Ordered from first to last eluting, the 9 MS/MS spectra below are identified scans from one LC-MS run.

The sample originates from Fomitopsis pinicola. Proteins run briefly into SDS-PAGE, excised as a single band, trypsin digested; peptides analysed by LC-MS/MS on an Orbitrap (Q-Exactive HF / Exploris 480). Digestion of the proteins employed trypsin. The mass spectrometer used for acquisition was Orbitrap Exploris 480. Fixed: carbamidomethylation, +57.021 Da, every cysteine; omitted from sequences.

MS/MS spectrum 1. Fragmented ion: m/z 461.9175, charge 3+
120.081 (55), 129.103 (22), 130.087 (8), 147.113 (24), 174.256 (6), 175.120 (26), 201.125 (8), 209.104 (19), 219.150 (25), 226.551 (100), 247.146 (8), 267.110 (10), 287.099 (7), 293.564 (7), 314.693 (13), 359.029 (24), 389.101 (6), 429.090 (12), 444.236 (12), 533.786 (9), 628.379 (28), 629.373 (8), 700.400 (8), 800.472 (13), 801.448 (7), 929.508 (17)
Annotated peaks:
y(1) +K 147.113
y(5) 628.379
y(5)++ 314.693
y(7) +TA 800.472
y(8) +E 929.508
y(9)++ +H 533.786
b(2) +FV 247.146
y(1)-H2O 129.103
y(1)-NH3 130.087
a(2) 219.150
internal AH 209.104
internal HE 267.110
imm(F) 120.081
Peptide call: FVAHETAPVREK [99%]
Explained intensity: 52%
Cleavages seen: 6 of 11

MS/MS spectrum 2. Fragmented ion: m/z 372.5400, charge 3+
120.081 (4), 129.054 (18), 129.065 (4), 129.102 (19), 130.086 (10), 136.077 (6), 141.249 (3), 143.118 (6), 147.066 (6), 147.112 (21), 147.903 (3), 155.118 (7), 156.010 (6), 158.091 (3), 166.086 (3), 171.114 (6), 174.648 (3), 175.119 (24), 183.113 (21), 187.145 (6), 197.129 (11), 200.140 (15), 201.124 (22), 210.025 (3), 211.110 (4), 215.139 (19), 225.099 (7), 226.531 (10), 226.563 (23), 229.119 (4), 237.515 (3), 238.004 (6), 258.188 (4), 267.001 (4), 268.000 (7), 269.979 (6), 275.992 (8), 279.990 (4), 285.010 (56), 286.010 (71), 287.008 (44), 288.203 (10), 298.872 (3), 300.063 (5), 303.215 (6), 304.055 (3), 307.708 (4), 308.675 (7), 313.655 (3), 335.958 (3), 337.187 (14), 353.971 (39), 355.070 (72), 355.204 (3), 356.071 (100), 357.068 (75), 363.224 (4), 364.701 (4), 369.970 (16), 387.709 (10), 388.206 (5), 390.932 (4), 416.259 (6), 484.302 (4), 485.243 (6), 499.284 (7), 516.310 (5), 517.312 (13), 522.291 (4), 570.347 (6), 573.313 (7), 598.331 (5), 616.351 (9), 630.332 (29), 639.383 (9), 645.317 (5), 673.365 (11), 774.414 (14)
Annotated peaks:
y(1) +K 147.112
y(2) +R 303.215
y(5) +PTD 616.351
y(5)++ 308.675
y(6) +G 673.365
y(6)++ 337.187
y(7) +T 774.414
y(7)++ 387.709
b(2) +VE 229.119
y(1)-H2O 129.102
y(1)-NH3 130.086
y(5)-H2O 598.331
b(2)-H2O 211.110
a(2) 201.124
Peptide call: VEITGPTDRK [90%]
Explained intensity: 15%
Cleavages seen: 6 of 9

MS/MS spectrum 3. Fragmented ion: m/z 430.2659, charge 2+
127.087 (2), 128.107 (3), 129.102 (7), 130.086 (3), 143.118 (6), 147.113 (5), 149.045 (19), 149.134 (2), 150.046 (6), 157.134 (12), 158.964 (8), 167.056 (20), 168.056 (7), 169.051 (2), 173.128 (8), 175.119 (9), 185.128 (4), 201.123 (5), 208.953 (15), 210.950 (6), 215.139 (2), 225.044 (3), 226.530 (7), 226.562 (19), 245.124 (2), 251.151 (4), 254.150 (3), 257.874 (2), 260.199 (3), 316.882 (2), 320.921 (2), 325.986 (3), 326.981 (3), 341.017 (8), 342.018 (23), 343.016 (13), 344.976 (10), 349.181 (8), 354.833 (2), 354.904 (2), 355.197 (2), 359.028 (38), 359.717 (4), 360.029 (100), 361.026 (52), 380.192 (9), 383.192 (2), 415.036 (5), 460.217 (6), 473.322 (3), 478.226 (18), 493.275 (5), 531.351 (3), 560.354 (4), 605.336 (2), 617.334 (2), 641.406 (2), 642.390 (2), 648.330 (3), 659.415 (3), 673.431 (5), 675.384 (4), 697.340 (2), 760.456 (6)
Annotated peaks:
y(1) +K 147.113
y(2) +L 260.199
y(5) +GTL 531.351
y(6) +Q 659.415
y(7) +T 760.456
b(2) +VT 201.123
y(1)-H2O 129.102
y(1)-NH3 130.086
y(6)-NH3 642.390
a(2) 173.128
Peptide call: VTQGTLLK [90%]
Explained intensity: 8%
Cleavages seen: 5 of 7
Likely co-fragmented peptide: LHEIM[Oxidation]GIESSR/3 at m/z 429.88, with y(1) 175.119, b(2) 251.151, y(3) 349.181, b(3) 380.192, y(4) 478.226, b(4) 493.275, y(6) 648.330, b(6) 697.340

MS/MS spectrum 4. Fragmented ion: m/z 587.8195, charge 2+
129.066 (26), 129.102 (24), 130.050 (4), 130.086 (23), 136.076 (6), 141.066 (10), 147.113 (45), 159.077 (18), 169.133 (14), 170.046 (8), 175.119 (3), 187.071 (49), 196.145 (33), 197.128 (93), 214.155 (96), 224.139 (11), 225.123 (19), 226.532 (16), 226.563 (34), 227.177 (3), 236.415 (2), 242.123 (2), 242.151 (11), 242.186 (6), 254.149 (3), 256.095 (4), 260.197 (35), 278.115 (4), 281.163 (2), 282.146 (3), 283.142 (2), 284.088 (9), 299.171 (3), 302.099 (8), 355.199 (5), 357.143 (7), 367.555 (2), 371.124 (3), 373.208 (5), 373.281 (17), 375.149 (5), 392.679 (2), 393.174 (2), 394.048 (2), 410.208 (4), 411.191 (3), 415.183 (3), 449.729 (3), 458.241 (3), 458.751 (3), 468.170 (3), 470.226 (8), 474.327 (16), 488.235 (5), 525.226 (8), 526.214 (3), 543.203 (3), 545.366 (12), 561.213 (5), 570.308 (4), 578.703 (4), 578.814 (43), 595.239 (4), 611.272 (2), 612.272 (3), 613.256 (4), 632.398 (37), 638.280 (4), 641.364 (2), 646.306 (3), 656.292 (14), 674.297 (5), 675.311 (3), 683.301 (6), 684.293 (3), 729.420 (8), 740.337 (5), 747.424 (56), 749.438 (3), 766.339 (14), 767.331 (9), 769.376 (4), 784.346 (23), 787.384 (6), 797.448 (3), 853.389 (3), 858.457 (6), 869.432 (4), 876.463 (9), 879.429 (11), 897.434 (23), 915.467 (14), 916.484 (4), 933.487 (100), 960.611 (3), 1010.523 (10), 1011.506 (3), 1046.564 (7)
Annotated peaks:
y(1) +K 147.113
y(2) +L 260.197
y(3) +L 373.281
y(4) +T 474.327
y(5) +A 545.366
y(6) +S 632.398
y(7) +D 747.424
y(8) +E 876.463
y(9) +G 933.487
y(10) +I 1046.564
b(2) +QI 242.151
b(3) +G 299.171
y(1)-H2O 129.102
y(1)-NH3 130.086
y(2)-H2O 242.186
y(7)-H2O 729.420
y(8)-H2O 858.457
y(9)-H2O++ 458.241
b(2)-H2O 224.139
b(2)-NH3 225.123
b(3)-H2O 281.163
b(3)-NH3 282.146
b(4)-H2O 410.208
b(4)-NH3 411.191
b(5)-H2O 525.226
b(5)-NH3 526.214
b(7)-H2O 683.301
b(8)-H2O 784.346
b(9)-H2O 897.434
b(10)-H2O 1010.523
b(10)-NH3 1011.506
a(2) 214.155
precursor-H2O++ 578.814
internal SA-H2O 141.066
internal SA 159.077
internal GE 187.071
internal LL 227.177
internal GED-H2O 284.088
internal GED 302.099
internal SATL 373.208
internal DSAT 375.149
internal IGED 415.183
Peptide call: QIGEDSATLLK [99%]
Explained intensity: 64%
Cleavages seen: 10 of 10

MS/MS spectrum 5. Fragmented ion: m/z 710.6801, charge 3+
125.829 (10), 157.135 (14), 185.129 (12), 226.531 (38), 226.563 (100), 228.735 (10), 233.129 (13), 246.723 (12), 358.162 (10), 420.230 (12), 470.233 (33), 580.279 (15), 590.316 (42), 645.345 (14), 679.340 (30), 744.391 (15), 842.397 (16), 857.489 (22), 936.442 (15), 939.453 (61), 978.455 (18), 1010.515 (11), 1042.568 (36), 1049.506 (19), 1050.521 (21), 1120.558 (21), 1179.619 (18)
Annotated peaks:
y(5) 580.279
y(6) +V 679.340
y(7) +Y 842.397
y(8) +P 939.453
y(8)++ 470.233
b(2) +AL 185.129
b(10) 978.455
b(11) +A 1049.506
b(12) +A 1120.558
a(2) 157.135
internal LED 358.162
Peptide call: ALANGHLEDGAAAPYVNGFDK [90%]
Explained intensity: 39%
Cleavages seen: 8 of 20

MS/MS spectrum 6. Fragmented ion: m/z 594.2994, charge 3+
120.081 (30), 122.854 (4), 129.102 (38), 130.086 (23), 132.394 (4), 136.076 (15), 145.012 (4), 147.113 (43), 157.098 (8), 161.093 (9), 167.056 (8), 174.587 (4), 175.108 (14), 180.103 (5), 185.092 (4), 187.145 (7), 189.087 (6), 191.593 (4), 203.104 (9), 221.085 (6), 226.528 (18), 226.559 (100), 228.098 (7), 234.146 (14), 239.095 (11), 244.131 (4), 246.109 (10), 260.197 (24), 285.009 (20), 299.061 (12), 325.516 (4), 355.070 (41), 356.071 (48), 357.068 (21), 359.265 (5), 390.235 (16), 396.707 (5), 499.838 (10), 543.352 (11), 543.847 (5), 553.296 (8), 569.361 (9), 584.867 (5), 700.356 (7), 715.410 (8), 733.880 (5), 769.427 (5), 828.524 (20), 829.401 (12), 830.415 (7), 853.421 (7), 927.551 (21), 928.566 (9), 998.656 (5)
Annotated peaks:
y(1) +K 147.113
y(2) +S 234.146
y(4) +GV 390.235
y(5) +Y 553.296
y(6) +F 700.356
y(7) +E 829.401
b(2) +TT 203.104
b(7) 853.421
y(1)-H2O 129.102
y(1)-NH3 130.086
b(2)-H2O 185.092
a(2) 175.108
internal GVS 244.131
imm(F) 120.081
imm(Y) 136.076
Peptide call: TTIM[Oxidation]KDFVEFYGVSK [99%]
Explained intensity: 32%
Cleavages seen: 8 of 14

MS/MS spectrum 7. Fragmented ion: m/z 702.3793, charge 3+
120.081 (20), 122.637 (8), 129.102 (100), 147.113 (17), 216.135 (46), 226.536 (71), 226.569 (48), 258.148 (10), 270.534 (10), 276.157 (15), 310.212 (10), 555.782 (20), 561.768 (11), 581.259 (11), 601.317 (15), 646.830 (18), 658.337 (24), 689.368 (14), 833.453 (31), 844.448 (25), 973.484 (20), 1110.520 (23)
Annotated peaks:
y(1) +K 147.113
y(2) +E 276.157
y(5) +PEV 601.317
y(6) +G 658.337
y(8) +SV 844.448
y(9) +E 973.484
y(10)++ +H 555.782
y(15)++ 833.453
y(1)-H2O 129.102
y(2)-H2O 258.148
internal PVI 310.212
imm(F) 120.081
Peptide call: [Gln->pyro-Glu]-QISKPVIFVHESVGPEVEK [90%]
Explained intensity: 54%
Cleavages seen: 8 of 18

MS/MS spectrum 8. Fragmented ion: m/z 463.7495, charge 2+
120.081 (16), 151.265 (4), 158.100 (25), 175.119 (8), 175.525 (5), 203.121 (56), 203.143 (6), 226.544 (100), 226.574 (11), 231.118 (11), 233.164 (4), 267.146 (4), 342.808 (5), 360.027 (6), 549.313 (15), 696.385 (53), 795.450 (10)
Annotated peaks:
y(1) +R 175.119
y(4) +FNL 549.313
y(5) +F 696.385
y(6) +V 795.450
b(2) +MV 231.118
a(2) 203.121
imm(F) 120.081
Peptide call: MVFFNLR [99%]
Explained intensity: 50%
Cleavages seen: 4 of 6

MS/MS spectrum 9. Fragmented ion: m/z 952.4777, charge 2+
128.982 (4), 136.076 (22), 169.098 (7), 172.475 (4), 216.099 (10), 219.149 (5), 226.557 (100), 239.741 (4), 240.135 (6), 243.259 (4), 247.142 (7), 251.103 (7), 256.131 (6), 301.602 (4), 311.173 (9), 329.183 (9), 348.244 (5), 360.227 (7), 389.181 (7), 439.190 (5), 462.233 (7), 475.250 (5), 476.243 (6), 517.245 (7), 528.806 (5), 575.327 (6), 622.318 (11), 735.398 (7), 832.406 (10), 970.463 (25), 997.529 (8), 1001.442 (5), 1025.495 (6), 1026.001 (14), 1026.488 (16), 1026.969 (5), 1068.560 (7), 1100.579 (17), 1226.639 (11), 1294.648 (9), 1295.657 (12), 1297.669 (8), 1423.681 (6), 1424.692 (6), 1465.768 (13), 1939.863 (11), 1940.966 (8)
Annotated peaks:
y(3) +NVK 360.227
y(4) +D 475.250
y(5) +F 622.318
y(6) +I 735.398
y(8) +YV 997.529
y(9) +A 1068.560
y(11) +GT 1226.639
y(12) +A 1297.669
y(14) +PA 1465.768
b(4) 439.190
internal PAA 240.135
internal SPA 256.131
imm(Y) 136.076
Peptide call: TSYSPAAGTAYVIFDNVK [99%]
Explained intensity: 24%
Cleavages seen: 9 of 17